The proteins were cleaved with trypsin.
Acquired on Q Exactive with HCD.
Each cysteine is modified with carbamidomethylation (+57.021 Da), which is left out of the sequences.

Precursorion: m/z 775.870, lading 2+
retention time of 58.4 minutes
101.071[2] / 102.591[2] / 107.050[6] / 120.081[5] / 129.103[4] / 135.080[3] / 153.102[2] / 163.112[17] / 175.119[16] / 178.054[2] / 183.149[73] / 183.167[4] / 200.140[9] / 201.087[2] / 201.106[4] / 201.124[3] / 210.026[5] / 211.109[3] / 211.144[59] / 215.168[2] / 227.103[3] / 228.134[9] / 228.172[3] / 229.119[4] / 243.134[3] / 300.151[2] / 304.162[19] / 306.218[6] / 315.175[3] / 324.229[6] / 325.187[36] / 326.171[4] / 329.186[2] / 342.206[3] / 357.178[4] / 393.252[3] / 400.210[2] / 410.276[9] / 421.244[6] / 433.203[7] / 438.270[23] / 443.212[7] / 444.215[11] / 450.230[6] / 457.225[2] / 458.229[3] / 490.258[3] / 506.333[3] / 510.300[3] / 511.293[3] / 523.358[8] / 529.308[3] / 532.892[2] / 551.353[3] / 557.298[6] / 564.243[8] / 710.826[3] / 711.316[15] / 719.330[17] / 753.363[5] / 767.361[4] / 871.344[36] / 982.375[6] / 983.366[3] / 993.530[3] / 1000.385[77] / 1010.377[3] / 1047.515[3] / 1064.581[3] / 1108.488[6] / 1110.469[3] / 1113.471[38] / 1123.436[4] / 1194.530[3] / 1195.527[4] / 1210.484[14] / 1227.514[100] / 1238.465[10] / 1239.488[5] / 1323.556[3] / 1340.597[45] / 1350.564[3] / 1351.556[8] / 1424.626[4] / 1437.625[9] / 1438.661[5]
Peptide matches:
- LPINIECFMEER: 75%
- LPLNIECFMEER: 25%
Leucine and isoleucine cannot be told apart here.
Measured neutral mass: 1549.725 Da
Annotated peaks, assuming the first: y9 at 1227.514; y7 at 1000.385; a2 at 183.149; b2 at 211.144; y10 at 1340.597; y8 at 1113.471; y6 at 871.344; int PIN at 325.187; b4 at 438.270; y2 at 304.162; y11 2+ at 719.330; y1 at 175.119; y5 at 711.316; y9-NH3 at 1210.484; int IN at 228.134; int IN-CO at 200.140; a4 at 410.276; a5 at 523.358; y4 at 564.243; y3 at 433.203; b3 at 324.229; b3-H2O at 306.218; y7-H2O at 982.375; b4-NH3 at 421.244; imm F at 120.081; precursor-NH3 2+ at 767.361; int NIE at 357.178; b5 at 551.353; y7-NH3 at 983.366; y10-NH3 at 1323.556; int IE at 243.134